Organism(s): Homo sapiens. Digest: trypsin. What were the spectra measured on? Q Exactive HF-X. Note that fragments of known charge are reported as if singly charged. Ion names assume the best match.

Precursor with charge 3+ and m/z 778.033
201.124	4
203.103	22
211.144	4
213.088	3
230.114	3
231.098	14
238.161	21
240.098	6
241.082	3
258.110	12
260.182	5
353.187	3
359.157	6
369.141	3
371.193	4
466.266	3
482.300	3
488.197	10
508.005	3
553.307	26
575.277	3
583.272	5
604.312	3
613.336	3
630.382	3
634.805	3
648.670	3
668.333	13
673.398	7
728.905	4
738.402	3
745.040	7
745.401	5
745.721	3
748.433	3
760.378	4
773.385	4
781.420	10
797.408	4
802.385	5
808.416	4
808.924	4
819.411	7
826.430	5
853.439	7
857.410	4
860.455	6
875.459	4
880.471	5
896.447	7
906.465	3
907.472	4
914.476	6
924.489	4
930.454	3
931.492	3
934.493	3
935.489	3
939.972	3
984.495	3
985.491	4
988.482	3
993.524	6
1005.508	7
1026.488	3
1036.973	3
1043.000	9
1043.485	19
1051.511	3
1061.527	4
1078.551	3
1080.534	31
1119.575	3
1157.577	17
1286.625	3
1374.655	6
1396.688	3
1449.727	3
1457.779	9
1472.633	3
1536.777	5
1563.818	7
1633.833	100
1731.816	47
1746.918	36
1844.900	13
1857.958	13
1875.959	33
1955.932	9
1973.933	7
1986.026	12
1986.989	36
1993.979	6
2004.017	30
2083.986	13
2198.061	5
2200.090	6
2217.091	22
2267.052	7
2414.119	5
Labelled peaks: y2 238.161; y3 353.187; y4 466.266; y5 553.307; y6 668.333; y7 781.420; y8 896.447; y10 1080.534; y13 1472.633; y15 1731.816; y16 1844.900; y17 1973.933; y18²⁺ 1051.511; b2 231.098; b3 359.157; b4 488.197; b7 860.455; y11-H3PO4²⁺ 575.277; y13-H3PO4 1374.655; y14-H3PO4 1536.777; y15-H3PO4 1633.833; y15-H2O²⁺ 857.410; y16-H3PO4 1746.918; y17-H3PO4 1875.959; y17-H2O 1955.932; y18-H3PO4 2004.017; y18-H2O 2083.986; y18-NH3²⁺ 1043.000; b2-H2O 213.088; b5-H2O 583.272; a2 203.103; internal-SL 201.124; internal-LP 211.144; internal-EQ-CO 230.114; internal-EQ-H2O 240.098; internal-EQ 258.110; internal-PR[+6.0201] 260.182; internal-QEL 371.193
Possible identities:
1) TEQELPR[+6.0201]PQS[+79.9663]PSDLDSLDGR[+6.0201] [99%]
Mods: a heavy SILAC label on R7, phosphorylation on S10 and a heavy SILAC label on R20 | Matched intensity: 60% | Organism: Homo sapiens | Measured neutral mass: 2331.077 Da